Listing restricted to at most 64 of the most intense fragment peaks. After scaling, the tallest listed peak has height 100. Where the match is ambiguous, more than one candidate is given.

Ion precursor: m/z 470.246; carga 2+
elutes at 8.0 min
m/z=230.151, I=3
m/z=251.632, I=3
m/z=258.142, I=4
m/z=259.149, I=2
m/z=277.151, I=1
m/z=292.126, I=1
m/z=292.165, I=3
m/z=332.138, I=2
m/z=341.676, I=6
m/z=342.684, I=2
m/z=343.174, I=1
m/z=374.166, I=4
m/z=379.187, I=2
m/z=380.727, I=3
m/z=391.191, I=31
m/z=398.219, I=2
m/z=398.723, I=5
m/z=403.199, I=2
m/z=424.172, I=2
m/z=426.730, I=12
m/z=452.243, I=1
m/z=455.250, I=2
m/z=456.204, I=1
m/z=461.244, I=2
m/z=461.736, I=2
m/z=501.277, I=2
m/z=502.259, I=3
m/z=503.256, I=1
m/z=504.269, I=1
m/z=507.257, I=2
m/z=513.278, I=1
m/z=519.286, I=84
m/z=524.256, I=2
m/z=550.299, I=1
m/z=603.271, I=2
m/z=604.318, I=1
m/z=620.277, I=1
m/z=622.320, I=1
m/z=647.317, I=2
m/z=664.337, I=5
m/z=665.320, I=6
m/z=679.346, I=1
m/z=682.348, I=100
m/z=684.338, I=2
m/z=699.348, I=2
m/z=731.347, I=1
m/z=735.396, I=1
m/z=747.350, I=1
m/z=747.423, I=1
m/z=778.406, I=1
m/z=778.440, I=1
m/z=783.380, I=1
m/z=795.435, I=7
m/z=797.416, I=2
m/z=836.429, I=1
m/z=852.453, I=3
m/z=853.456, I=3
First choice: SGLYKSER [99%]
Mods: none
Chemical formula: C40H66N12O14
Monoisotopic mass: 938.4821 Da
Intensity explained: 83%
Bond coverage: 5 of 7
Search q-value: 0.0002
Taxon: Mycobacterium phage
Observed mass: 938.477 Da
Order taken from the database: S6-R8
Ions assigned: 391.19 = y3; 519.29 = y4; 682.35 = y5; 341.68 = y5(2+); 795.44 = y6; 398.22 = y6(2+); 852.45 = y7; 426.73 = y7(2+); 258.14 = b3; 374.17 = y3-17; 501.28 = y4-18; 502.26 = y4-17; 251.63 = y4-17(2+); 664.34 = y5-18; 665.32 = y5-17; 778.41 = y6-17; 403.20 = b4-18; 230.15 = a3; 461.24 = p-18(2+); 461.74 = p-17(2+); 277.15 = internal LY; 292.17 = internal YK

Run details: The sample was prepared from Mycobacterium phage Bxb1. Recorded for this sample: material: purified phage particles; extract: SDS lysate, S-trap tryptic digest. Proteolysis: trypsin. MS instrument: timsTOF Pro 2.